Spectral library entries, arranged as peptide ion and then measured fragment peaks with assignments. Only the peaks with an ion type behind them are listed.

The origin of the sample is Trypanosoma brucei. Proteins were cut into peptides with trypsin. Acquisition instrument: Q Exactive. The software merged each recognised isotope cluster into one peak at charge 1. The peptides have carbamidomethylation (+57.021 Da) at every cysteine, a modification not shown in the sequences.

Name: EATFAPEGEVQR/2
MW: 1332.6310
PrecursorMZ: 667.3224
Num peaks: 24
102.055 2 a1
120.081 14 F immonium
173.092 4 a2
175.119 6 y1
183.077 3 b2-H2O
201.087 7 b2
219.113 2 internal FA
221.129 5 internal TF-CO
227.103 2 internal PE
228.135 2 internal VQ
249.124 5 internal TF
284.125 10 b3-H2O
302.137 7 b3
320.161 3 internal ATF
402.247 2 y3
431.193 7 b4-H2O
502.230 2 b5-H2O
588.311 10 y5
717.354 4 y6
797.385 2 y7-NH3
814.407 100 y7
885.444 26 y8
1032.511 11 y9
1133.558 4 y10
ID confidence: near certain, 99%